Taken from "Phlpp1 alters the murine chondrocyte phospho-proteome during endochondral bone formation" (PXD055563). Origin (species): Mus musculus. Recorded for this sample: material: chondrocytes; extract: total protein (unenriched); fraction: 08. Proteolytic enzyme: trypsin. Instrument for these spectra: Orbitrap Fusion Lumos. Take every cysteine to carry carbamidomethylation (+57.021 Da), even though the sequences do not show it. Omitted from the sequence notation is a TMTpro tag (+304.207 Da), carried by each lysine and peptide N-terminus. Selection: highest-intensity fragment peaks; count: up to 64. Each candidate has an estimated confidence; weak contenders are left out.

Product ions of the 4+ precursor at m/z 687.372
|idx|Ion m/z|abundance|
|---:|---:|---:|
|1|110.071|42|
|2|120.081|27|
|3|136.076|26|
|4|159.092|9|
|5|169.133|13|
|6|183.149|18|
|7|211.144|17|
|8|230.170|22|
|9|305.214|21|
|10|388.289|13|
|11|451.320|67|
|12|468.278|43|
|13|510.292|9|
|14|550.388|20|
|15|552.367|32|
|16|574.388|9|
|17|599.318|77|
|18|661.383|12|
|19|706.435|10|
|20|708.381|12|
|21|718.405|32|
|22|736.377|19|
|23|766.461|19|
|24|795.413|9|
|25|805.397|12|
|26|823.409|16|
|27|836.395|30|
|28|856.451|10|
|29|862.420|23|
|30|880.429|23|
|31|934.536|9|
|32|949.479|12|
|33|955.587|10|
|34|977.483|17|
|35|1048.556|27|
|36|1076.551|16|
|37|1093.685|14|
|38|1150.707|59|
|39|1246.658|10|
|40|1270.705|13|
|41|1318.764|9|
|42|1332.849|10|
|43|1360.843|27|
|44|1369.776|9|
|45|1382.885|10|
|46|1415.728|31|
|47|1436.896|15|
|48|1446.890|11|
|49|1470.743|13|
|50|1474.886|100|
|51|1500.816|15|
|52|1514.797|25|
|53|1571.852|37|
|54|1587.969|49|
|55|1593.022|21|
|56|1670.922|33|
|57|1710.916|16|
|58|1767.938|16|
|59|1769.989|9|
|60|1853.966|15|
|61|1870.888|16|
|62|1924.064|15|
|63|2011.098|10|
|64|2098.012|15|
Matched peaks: H immonium 110.071; Y immonium 136.076; W immonium 159.092; intact tag 305.214; y1+ 451.320; b1+ 468.278; y2+ 550.388; b2+ 599.318; a3+ 708.381; b3+ 736.377; a4+ 795.413; b4-H2O+ 805.397; b4+ 823.409; b5-H2O+ 862.420; b5+ 880.429; b6+ 977.483; a7+ 1048.556; b7+ 1076.551; b9+ 1246.658; y8+ 1270.705; y9+ 1369.776; y10+ 1500.816; y11+ 1571.852; y12+ 1670.922; y13+ 1769.989; b14+ 1870.888; y15+ 1924.064; y16+ 2011.098; b16+ 2098.012
Hits:
1) YMHSGPVVAMVWEGLNVVK and a sodium ion in place of a proton (+21.982 Da), position not fixed by the fragments, 0.90
Neutral mass: 2745.459 Da